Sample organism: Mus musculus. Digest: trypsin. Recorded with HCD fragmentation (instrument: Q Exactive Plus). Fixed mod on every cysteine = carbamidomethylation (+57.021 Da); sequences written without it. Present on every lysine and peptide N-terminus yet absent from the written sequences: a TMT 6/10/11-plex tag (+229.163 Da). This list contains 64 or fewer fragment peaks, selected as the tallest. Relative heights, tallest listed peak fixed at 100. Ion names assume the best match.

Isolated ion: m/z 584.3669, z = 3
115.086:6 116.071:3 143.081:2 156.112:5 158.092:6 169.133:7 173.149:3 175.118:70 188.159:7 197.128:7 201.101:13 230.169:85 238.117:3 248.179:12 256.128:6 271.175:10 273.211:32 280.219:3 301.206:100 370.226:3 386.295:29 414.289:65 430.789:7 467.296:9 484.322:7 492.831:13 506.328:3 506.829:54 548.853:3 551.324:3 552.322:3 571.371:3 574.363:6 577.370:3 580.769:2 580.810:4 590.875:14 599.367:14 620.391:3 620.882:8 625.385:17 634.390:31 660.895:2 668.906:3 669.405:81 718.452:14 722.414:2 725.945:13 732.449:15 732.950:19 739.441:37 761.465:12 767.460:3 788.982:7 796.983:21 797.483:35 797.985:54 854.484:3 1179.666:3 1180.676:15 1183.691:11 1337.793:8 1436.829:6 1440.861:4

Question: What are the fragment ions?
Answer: [(175.118, "y1"), (484.322, "y4"), (739.441, "y7"), (370.226, "y7^2+"), (548.853, "y8^2+"), (620.882, "y10^2+"), (1337.793, "y11"), (669.405, "y11^2+"), (725.945, "y12^2+"), (301.206, "b1"), (414.289, "b2"), (506.829, "b6^2+"), (590.875, "b8^2+"), (634.390, "b9^2+"), (732.449, "b11^2+"), (158.092, "y1-17"), (271.175, "y2-17"), (467.296, "y4-17"), (722.414, "y7-17"), (660.895, "y11-17^2+"), (625.385, "b9-18^2+"), (273.211, "a1"), (386.295, "a2"), (169.133, "int(PV-28)"), (197.128, "int(PV)"), (238.117, "int(PAS-18)"), (256.128, "int(PAS)"), (599.367, "int(PSGK)"), (767.460, "int(PSGKPA)"), (230.169, "intact tag"), (732.950, "b11^2+ 13C")]

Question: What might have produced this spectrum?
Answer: {"AIPSGKPASPVLR": "99%"}

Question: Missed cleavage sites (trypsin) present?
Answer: The peptide contains none.